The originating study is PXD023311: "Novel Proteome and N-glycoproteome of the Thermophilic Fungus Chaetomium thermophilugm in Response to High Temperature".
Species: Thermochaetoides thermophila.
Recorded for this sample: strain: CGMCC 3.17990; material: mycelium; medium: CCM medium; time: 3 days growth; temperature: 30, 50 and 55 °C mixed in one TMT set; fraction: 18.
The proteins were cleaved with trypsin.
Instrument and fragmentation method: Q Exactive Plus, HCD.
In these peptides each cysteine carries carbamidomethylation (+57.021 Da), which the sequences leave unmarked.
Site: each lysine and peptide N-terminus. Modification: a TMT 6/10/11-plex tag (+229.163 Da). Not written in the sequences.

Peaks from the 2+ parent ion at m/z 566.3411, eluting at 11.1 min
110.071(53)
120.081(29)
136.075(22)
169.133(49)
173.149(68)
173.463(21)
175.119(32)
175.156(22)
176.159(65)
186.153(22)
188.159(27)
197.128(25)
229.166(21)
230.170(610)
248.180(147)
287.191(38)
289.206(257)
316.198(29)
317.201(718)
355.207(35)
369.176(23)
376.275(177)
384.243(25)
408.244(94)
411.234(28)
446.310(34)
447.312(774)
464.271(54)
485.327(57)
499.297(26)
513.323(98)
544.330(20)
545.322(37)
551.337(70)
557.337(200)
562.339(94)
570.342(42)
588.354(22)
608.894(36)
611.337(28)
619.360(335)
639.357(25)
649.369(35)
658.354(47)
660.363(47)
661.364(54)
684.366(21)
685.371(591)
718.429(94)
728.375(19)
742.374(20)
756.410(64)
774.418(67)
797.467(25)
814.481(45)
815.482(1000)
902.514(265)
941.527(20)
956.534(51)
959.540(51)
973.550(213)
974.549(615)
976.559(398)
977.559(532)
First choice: SPVGDAK, 99%
Molecular formula: C44[13C]8H88N10[15N]2O15 | Error: -2.2 ppm | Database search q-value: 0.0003 | Source protein: Probable Xaa-Pro aminopeptidase P (CTHT_0022480, G0S4E0) | Residues: 407-413 | Species: Chaetomium thermophilum | Precursor neutral mass: 1130.668 Da
Interpreted peaks:
internal PV-CO	169.133
internal PV	197.128
whole tag	230.170
a(1)	289.206
b(1)	317.201
internal PVGD	369.176
y(1)	376.275
y(6)(2+)	408.244
y(2)	447.312
a(3)	485.327
b(3)	513.323
y(3)-H2O	544.330
precursor-H2O(2+)	557.337
y(3)	562.339
b(4)	570.342
y(4)	619.360
b(5)	685.371
y(5)	718.429
b(6)	756.410
y(6)-H2O	797.467
y(6)	815.482